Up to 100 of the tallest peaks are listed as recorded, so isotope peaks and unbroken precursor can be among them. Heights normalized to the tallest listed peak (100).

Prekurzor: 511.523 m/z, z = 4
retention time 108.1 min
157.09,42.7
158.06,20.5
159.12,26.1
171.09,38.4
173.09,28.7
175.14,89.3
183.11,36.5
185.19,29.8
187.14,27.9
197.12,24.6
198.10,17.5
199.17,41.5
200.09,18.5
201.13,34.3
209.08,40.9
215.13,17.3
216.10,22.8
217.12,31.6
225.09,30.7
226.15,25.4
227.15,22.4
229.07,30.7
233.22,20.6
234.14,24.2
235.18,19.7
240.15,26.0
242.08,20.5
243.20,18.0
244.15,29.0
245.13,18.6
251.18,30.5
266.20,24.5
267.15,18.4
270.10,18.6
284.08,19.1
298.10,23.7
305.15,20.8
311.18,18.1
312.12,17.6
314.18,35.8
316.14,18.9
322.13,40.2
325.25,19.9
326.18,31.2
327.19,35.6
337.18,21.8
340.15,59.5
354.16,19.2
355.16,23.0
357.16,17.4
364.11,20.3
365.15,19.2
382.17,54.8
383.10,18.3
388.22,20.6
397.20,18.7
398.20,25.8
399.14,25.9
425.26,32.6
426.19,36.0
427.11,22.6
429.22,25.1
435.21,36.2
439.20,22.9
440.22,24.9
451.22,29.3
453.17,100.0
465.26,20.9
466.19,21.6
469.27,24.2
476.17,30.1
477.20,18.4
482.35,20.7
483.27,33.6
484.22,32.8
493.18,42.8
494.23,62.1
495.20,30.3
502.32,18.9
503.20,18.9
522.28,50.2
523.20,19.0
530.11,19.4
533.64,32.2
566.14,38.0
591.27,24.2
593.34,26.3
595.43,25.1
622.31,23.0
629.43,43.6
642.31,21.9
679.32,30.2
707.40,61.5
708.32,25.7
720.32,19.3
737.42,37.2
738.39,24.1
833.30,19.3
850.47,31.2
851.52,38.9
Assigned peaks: b4 453.17, y1 175.14, y7 707.40, y4 522.28, y1-18 157.09, y2 322.13, y3 435.21, b2 225.09, b6 679.32, y5 593.34, y7 iso1 708.32, b11^2 595.43, a2 197.12, y2-17 305.15, y4 iso1 523.20
Proposed peptide: HSDIILKPLDGM(+15.99)GGASIFR (confidence 0.99)
Modifications: oxidation on M12; Chemical formula: C90H147N25O27S; Calculated mass: 2042.0619 Da; Explained intensity: 21%; From protein: Glutathione synthetase (gshB, P58578); Location: 154-172; Residues the ladder does not order: H1-S2, D3-I4, K7-G11

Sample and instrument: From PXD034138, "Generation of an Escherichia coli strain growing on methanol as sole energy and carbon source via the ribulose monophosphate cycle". Organism of origin: Escherichia coli. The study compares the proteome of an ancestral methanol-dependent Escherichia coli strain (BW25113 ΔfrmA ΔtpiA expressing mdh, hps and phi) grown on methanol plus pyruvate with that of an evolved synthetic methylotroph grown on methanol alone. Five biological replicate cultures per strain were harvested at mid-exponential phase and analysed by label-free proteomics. The sample: material: cells. Enzymatic digestion was performed using trypsin. The experiment used Orbitrap Fusion Lumos as its mass spectrometer. MS2 resolution: low (0.5 m/z tolerance).